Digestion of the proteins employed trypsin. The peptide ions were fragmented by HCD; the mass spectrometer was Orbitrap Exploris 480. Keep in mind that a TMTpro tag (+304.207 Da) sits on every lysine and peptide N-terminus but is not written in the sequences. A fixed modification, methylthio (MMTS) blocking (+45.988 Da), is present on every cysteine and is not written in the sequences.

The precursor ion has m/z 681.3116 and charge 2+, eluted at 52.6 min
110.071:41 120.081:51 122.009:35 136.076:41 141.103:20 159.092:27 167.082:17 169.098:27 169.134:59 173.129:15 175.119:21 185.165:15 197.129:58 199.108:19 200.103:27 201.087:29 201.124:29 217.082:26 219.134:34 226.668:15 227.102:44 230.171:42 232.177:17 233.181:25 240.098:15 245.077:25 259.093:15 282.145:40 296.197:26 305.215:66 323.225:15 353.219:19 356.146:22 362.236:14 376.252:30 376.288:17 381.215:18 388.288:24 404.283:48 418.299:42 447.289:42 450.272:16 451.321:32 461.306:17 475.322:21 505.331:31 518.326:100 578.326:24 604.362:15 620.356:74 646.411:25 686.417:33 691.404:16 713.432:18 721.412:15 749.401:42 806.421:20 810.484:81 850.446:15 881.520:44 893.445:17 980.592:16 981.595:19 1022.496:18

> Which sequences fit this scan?
VTDETSGCSL
Probability: 99%

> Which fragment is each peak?
y2 = 219.134 | b1 = 404.283 | b2 = 505.331 | b3 = 620.356 | b4 = 749.401 | b5 = 850.446 | y2-H2O = 201.124 | a1 = 376.288 | intact tag = 305.215

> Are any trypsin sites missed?
Missed sites: 0.

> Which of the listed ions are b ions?
b1, b2, b3, b4 and b5.

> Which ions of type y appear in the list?
y2.

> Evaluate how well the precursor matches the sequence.
The calculated m/z comes out at 681.3160, for an error of -6.5 ppm.